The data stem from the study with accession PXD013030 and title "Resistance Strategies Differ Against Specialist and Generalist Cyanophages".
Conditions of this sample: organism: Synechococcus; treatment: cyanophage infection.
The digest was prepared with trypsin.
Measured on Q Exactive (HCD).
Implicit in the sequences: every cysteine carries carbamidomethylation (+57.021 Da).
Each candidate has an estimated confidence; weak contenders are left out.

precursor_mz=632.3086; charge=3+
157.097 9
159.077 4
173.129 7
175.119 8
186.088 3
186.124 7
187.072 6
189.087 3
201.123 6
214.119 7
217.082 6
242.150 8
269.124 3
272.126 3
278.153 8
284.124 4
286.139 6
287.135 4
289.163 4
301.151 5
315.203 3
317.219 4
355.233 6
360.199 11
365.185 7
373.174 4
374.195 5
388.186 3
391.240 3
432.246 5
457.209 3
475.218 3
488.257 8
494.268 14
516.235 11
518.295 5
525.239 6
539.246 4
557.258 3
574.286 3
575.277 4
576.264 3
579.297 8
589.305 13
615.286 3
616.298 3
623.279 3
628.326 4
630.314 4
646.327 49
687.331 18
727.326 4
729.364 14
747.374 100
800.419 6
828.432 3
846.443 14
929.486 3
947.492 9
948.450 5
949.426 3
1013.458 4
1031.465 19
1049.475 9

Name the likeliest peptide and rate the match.
VGESTTSTGQTVTGTQANR
Conf.: secure
Competing matches: -

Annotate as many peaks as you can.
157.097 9 b2
159.077 4 int TG
173.129 7 int TV-CO
175.119 8 y1
186.088 3 int GQ
186.124 7 ?
187.072 6 int GE
189.087 3 int ST
201.123 6 int TV
214.119 7 ?
217.082 6 int ES
242.150 8 ?
269.124 3 int TGQ-H2O
272.126 3 ?
278.153 8 ?
284.124 4 ?
286.139 6 b3
287.135 4 int TGQ
289.163 4 y2
301.151 5 int TQA
315.203 3 ?
317.219 4 ?
355.233 6 ?
360.199 11 y3
365.185 7 y7-H2O++
373.174 4 b4
374.195 5 y7++
388.186 3 int TGQT
391.240 3 ?
432.246 5 ?
457.209 3 ?
475.218 3 ?
488.257 8 y4
494.268 14 ?
516.235 11 ?
518.295 5 ?
525.239 6 ?
539.246 4 ?
557.258 3 b6-H2O
574.286 3 ?
575.277 4 ?
576.264 3 ?
579.297 8 ?
589.305 13 y5
615.286 3 ?
616.298 3 ?
623.279 3 ?
628.326 4 ?
630.314 4 ?
646.327 49 y6
687.331 18 ?
727.326 4 ?
729.364 14 y7-H2O
747.374 100 y7
800.419 6 ?
828.432 3 y8-H2O
846.443 14 y8
929.486 3 y9-H2O
947.492 9 y9
948.450 5 ?
949.426 3 ?
1013.458 4 ?
1031.465 19 b11-H2O
1049.475 9 b11